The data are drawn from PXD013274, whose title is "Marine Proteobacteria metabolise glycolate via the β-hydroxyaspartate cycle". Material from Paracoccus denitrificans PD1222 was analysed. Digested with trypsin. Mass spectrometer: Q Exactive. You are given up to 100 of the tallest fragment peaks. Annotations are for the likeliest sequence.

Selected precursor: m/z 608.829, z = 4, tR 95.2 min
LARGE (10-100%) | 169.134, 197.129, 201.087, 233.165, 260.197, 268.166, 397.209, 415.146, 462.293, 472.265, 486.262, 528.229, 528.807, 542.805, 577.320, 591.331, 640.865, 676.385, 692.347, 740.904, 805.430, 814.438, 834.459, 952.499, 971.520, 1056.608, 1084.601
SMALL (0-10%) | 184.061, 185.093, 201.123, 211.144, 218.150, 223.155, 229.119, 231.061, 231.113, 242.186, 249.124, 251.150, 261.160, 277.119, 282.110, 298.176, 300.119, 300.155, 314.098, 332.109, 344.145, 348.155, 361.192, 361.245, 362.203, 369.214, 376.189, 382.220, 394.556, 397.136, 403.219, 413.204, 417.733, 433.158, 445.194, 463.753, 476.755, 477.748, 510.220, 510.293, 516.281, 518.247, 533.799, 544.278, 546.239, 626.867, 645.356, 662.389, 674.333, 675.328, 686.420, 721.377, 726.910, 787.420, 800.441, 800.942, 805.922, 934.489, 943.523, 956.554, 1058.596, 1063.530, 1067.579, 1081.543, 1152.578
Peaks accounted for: 260.197 y2+ +IK, 361.245 y3+ +T, 462.293 y4+ +T, 577.320 y5+ +D, 692.347 y6+ +D, 805.430 y7+ +L, 403.219 y7++, 952.499 y8+ +F, 476.755 y8++, 1081.543 y9+ +E, 1152.578 y10+ +A, 382.220 b4+, 721.377 b7+ +PQN, 361.192 b7++, 834.459 b8+ +L, 417.733 b8++, 971.520 b9+ +H, 486.262 b9++, 1084.601 b10+ +I, 542.805 b10++, 362.203 b10+++, 591.331 b11++ +P, 394.556 b11+++, 640.865 b12++ +V, 676.385 b13++ +A, 740.904 b14++ +E, 814.438 b15++ +F, 242.186 y2-H2O+, 674.333 y6-H2O+, 787.420 y7-H2O+, 934.489 y8-H2O+, 1063.530 y9-H2O+, 477.748 b9-NH3++, 1067.579 b10-NH3+, 533.799 b10-H2O++, 805.922 b15-NH3++, 943.523 a9+, 1056.608 a10+, 169.134 internal PV-CO, 197.129 internal PV, 201.087 internal AE, 201.123 internal LD-CO, 211.144 internal IP, 223.155 internal LH-CO, 229.119 internal LD, 231.061 internal DD, 233.165 internal FL-CO, 249.124 internal EF-CO, 251.150 internal LH, 261.160 internal FL, 268.166 internal PVA, 277.119 internal EF, 300.155 internal VAE, 314.098 internal DDT-H2O, 332.109 internal DDT, 344.145 internal LDD, 348.155 internal AEF, 376.189 internal FLD, 397.209 internal PVAE, 433.158 internal DDTT, 445.194 internal LDDT, 544.278 internal PVAEF
Call: RGPAPQNLHIPVAEFLDDTTIK [near certain, 99%]
Calculated monoisotopic mass: 2431.2860 Da | Explained intensity: 87% | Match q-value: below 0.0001 | From protein: Ubiquinol-cytochrome c reductase iron-sulfur subunit (petA, P05417) | Protein positions: 167-188 | Neutral mass: 2431.287 Da